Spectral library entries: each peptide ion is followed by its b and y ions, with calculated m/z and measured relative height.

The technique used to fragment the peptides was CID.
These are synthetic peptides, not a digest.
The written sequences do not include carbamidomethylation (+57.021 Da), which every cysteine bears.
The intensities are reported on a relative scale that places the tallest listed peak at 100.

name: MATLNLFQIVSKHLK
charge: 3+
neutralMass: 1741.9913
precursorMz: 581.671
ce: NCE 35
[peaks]
mz: 203.085, int: 5 [b2]
mz: 304.133, int: 2 [b3]
mz: 397.256, int: 2 [y3]
mz: 476.801, int: 2 [y8++]
mz: 525.351, int: 2 [y4]
mz: 550.335, int: 6 [y9++]
mz: 606.877, int: 3 [y10++]
mz: 612.383, int: 2 [y5]
mz: 663.898, int: 23 [y11++]
mz: 711.451, int: 2 [y6]
mz: 720.440, int: 17 [y12++]
mz: 770.964, int: 100 [y13++]
mz: 798.950, int: 7 [b14++]
mz: 806.483, int: 47 [y14++]

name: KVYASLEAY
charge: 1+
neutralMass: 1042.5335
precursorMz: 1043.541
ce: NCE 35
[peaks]
mz: 391.234, int: 1 [b3]
mz: 462.271, int: 6 [b4]
mz: 549.303, int: 5 [b5]
mz: 653.314, int: 1 [y6]
mz: 662.387, int: 24 [b6]
mz: 791.430, int: 55 [b7]
mz: 816.377, int: 7 [y7]
mz: 862.467, int: 100 [b8]
mz: 915.446, int: 1 [y8]

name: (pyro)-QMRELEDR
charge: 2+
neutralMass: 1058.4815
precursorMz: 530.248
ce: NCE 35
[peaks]
mz: 175.119, int: 38 [y1]
mz: 243.080, int: 4 [b2]
mz: 290.146, int: 66 [y2]
mz: 385.679, int: 1 [b6++]
mz: 399.181, int: 9 [b3]
mz: 409.212, int: 5 [y6++]
mz: 419.188, int: 14 [y3]
mz: 443.192, int: 2 [b7++]
mz: 474.732, int: 2 [y7++]
mz: 641.308, int: 16 [b5]
mz: 661.315, int: 15 [y5]
mz: 770.350, int: 100 [b6]
mz: 817.416, int: 1 [y6]
mz: 885.377, int: 81 [b7]

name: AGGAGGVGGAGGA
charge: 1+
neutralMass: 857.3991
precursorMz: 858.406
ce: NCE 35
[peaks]
mz: 314.146, int: 3 [b5]
mz: 332.156, int: 6 [y5]
mz: 371.167, int: 16 [b6]
mz: 389.178, int: 38 [y6]
mz: 470.236, int: 56 [b7]
mz: 488.246, int: 20 [y7]
mz: 527.257, int: 21 [b8]
mz: 545.268, int: 40 [y8]
mz: 584.279, int: 28 [b9]
mz: 602.289, int: 90 [y9]
mz: 655.316, int: 100 [b10]
mz: 673.326, int: 19 [y10]
mz: 712.337, int: 70 [b11]
mz: 730.348, int: 64 [y11]
mz: 769.359, int: 57 [b12]
mz: 787.369, int: 14 [y12]

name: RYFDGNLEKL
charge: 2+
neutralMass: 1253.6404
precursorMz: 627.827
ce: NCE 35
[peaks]
mz: 260.197, int: 15 [y2]
mz: 320.172, int: 1 [b2]
mz: 389.239, int: 3 [y3]
mz: 433.711, int: 2 [b7++]
mz: 467.240, int: 4 [b3]
mz: 502.324, int: 2 [y4]
mz: 562.280, int: 4 [b9++]
mz: 582.267, int: 56 [b4]
mz: 639.289, int: 2 [b5]
mz: 673.388, int: 34 [y6]
mz: 753.331, int: 19 [b6]
mz: 788.415, int: 1 [y7]
mz: 866.416, int: 36 [b7]
mz: 995.458, int: 100 [b8]
mz: 1098.547, int: 1 [y9]
mz: 1123.553, int: 4 [b9]

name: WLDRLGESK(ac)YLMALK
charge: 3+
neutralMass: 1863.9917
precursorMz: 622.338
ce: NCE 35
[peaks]
mz: 260.197, int: 2 [y2]
mz: 288.183, int: 1 [y5++]
mz: 300.171, int: 6 [b2]
mz: 331.234, int: 7 [y3]
mz: 369.715, int: 4 [y6++]
mz: 371.206, int: 1 [b6++]
mz: 435.727, int: 2 [b7++]
mz: 454.767, int: 5 [y7++]
mz: 462.274, int: 11 [y4]
mz: 479.243, int: 2 [b8++]
mz: 498.283, int: 13 [y8++]
mz: 562.805, int: 5 [y9++]
mz: 564.296, int: 16 [b9++]
mz: 571.299, int: 5 [b4]
mz: 575.359, int: 17 [y5]
mz: 591.315, int: 20 [y10++]
mz: 645.828, int: 10 [b10++]
mz: 647.857, int: 1 [y11++]
mz: 684.383, int: 4 [b5]
mz: 702.370, int: 7 [b11++]
mz: 725.908, int: 10 [y12++]
mz: 738.422, int: 39 [y6]
mz: 741.404, int: 3 [b6]
mz: 767.890, int: 5 [b12++]
mz: 783.421, int: 100 [y13++]
mz: 803.408, int: 12 [b13++]
mz: 839.963, int: 42 [y14++]
mz: 859.950, int: 17 [b14++]
mz: 870.447, int: 8 [b7]
mz: 908.527, int: 6 [y7]
mz: 957.479, int: 5 [b8]
mz: 995.559, int: 5 [y8]
mz: 1127.584, int: 1 [b9]

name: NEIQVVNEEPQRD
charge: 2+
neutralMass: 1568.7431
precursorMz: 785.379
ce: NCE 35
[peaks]
mz: 244.093, int: 5 [b2]
mz: 290.146, int: 4 [y2]
mz: 357.177, int: 18 [b3]
mz: 418.204, int: 2 [y3]
mz: 485.235, int: 8 [b4]
mz: 515.257, int: 100 [y4]
mz: 543.265, int: 3 [y9++]
mz: 584.304, int: 25 [b5]
mz: 607.294, int: 3 [y10++]
mz: 644.300, int: 38 [y5]
mz: 663.836, int: 13 [y11++]
mz: 683.372, int: 29 [b6]
mz: 718.860, int: 41 [b12++]
mz: 728.357, int: 3 [y12++]
mz: 773.342, int: 9 [y6]
mz: 797.415, int: 3 [b7]
mz: 887.385, int: 54 [y7]
mz: 926.458, int: 22 [b8]
mz: 986.454, int: 45 [y8]
mz: 1055.500, int: 56 [b9]
mz: 1085.522, int: 26 [y9]
mz: 1213.581, int: 26 [y10]
mz: 1280.612, int: 5 [b11]
mz: 1326.665, int: 7 [y11]

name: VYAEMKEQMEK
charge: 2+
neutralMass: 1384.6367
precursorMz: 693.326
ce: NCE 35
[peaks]
mz: 263.139, int: 18 [b2]
mz: 276.155, int: 7 [y2]
mz: 332.652, int: 3 [y5++]
mz: 334.176, int: 9 [b3]
mz: 396.700, int: 1 [y6++]
mz: 407.196, int: 11 [y3]
mz: 426.202, int: 1 [b7++]
mz: 462.220, int: 13 [y7++]
mz: 463.219, int: 14 [b4]
mz: 490.231, int: 2 [b8++]
mz: 526.741, int: 5 [y8++]
mz: 535.254, int: 17 [y4]
mz: 555.752, int: 9 [b9++]
mz: 562.260, int: 100 [y9++]
mz: 594.259, int: 10 [b5]
mz: 620.273, int: 7 [b10++]
mz: 643.791, int: 78 [y10++]
mz: 664.297, int: 38 [y5]
mz: 722.354, int: 5 [b6]
mz: 792.392, int: 35 [y6]
mz: 851.397, int: 18 [b7]
mz: 923.432, int: 58 [y7]
mz: 979.455, int: 14 [b8]
mz: 1052.475, int: 33 [y8]
mz: 1110.496, int: 17 [b9]
mz: 1123.512, int: 64 [y9]
mz: 1239.538, int: 27 [b10]
mz: 1286.576, int: 2 [y10]

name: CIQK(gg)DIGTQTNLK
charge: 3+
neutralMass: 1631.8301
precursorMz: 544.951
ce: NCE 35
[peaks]
mz: 260.197, int: 3 [y2]
mz: 274.122, int: 30 [b2]
mz: 302.177, int: 5 [y5++]
mz: 322.663, int: 2 [b4++]
mz: 352.701, int: 11 [y6++]
mz: 374.240, int: 8 [y3]
mz: 380.176, int: 16 [b5++]
mz: 381.211, int: 10 [y7++]
mz: 402.181, int: 33 [b3]
mz: 436.718, int: 79 [b6++]
mz: 437.753, int: 28 [y8++]
mz: 465.229, int: 21 [b7++]
mz: 475.287, int: 28 [y4]
mz: 495.267, int: 10 [y9++]
mz: 515.753, int: 28 [b8++]
mz: 579.782, int: 12 [b9++]
mz: 603.346, int: 29 [y5]
mz: 616.336, int: 25 [y10++]
mz: 630.306, int: 28 [b10++]
mz: 644.318, int: 10 [b4]
mz: 680.365, int: 55 [y11++]
mz: 687.328, int: 7 [b11++]
mz: 704.394, int: 29 [y6]
mz: 736.907, int: 3 [y12++]
mz: 743.870, int: 62 [b12++]
mz: 759.345, int: 39 [b5]
mz: 761.415, int: 100 [y7]
mz: 872.429, int: 16 [b6]
mz: 874.499, int: 8 [y8]
mz: 929.451, int: 7 [b7]
mz: 989.526, int: 2 [y9]

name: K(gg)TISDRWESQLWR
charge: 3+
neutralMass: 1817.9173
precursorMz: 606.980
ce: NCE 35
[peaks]
mz: 344.193, int: 10 [b2]
mz: 345.190, int: 2 [y5++]
mz: 361.198, int: 5 [y2]
mz: 408.222, int: 2 [b6++]
mz: 457.277, int: 10 [b3]
mz: 474.282, int: 6 [y3]
mz: 501.262, int: 3 [b7++]
mz: 502.751, int: 2 [y7++]
mz: 544.309, int: 3 [b4]
mz: 565.783, int: 9 [b8++]
mz: 580.802, int: 30 [y8++]
mz: 638.315, int: 15 [y9++]
mz: 659.336, int: 3 [b5]
mz: 673.328, int: 4 [b10++]
mz: 681.831, int: 54 [y10++]
mz: 689.373, int: 22 [y5]
mz: 729.870, int: 10 [b11++]
mz: 738.373, int: 100 [y11++]
mz: 788.897, int: 41 [y12++]
mz: 815.437, int: 2 [b6]
mz: 818.416, int: 5 [y6]
mz: 822.910, int: 3 [b12++]
mz: 1004.495, int: 3 [y7]

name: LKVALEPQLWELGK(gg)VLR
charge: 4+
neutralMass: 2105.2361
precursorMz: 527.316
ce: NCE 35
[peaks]
mz: 242.186, int: 2 [b2]
mz: 263.192, int: 1 [b5++]
mz: 288.203, int: 1 [y2]
mz: 315.208, int: 1 [y4++]
mz: 327.713, int: 9 [b6++]
mz: 343.719, int: 2 [y5++]
mz: 376.239, int: 1 [b7++]
mz: 387.271, int: 2 [y3]
mz: 400.261, int: 2 [y6++]
mz: 409.912, int: 3 [y9+++]
mz: 412.292, int: 2 [b4]
mz: 440.269, int: 6 [b8++]
mz: 452.598, int: 1 [y10+++]
mz: 464.782, int: 4 [y7++]
mz: 484.949, int: 100 [y11+++]
mz: 496.811, int: 3 [b9++]
mz: 557.822, int: 20 [y8++]
mz: 565.658, int: 1 [y13+++]
mz: 589.850, int: 1 [b10++]
mz: 614.364, int: 19 [y9++]
mz: 622.360, int: 7 [y15+++]
mz: 654.419, int: 20 [b6]
mz: 665.058, int: 1 [y16+++]
mz: 678.393, int: 3 [y10++]
mz: 686.431, int: 1 [y5]
mz: 726.920, int: 40 [y11++]
mz: 879.530, int: 1 [b8]